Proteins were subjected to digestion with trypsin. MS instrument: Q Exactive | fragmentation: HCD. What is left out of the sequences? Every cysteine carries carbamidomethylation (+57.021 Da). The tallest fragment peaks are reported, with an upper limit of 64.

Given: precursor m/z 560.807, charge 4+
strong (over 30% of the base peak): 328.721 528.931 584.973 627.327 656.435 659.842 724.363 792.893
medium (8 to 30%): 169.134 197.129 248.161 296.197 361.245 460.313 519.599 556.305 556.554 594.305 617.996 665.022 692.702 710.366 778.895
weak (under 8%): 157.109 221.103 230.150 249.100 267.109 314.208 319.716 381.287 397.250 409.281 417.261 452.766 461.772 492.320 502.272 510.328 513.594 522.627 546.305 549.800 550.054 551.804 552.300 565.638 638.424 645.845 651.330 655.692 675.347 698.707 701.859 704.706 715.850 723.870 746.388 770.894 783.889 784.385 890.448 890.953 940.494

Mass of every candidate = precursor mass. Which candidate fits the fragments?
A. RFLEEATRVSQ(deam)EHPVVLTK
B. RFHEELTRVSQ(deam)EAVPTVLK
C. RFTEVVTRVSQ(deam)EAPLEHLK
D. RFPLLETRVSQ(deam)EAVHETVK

Answer: A, RFLEEATRVSQ(deam)EHPVVLTK. b and y ions matched in the spectrum: 25 for A, 8 for B, 3 for C and 2 for D.

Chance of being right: 0.95
Annotation: b12++ 724.363; b13++ 792.893; y6++ 328.721; y6+ 656.435; b13+++ 528.931; b11++ 659.842; b16+++ 627.327; b15+++ 594.305; y4+ 460.313; int(PV-CO) 169.134; int(PVV) 296.197; y2+ 248.161; int(PV) 197.129; p-NH3++++ 556.554; p-H2O++++ 556.305; y3+ 361.245; b17+++ 665.022; b5+ 675.347; b4+ 546.305; b13-NH3++ 784.385; int(PVVL) 409.281; y8++ 461.772; b12-NH3++ 715.850; int(EH) 267.109; y7++ 397.250; y8-H2O++ 452.766; int(PVVLT) 510.328; y15+++ 565.638; y2-H2O+ 230.150; b18+++ 698.707; y6-H2O+ 638.424; y14+++ 522.627; b8++ 502.272; int(EH-H2O) 249.100; b16++ 940.494; b15++ 890.953; y6-H2O++ 319.716; b13-H2O++ 783.889; b3+ 417.261; b6+ 746.388; int(VLT) 314.208; b11-NH3++ 651.330; b9++ 551.804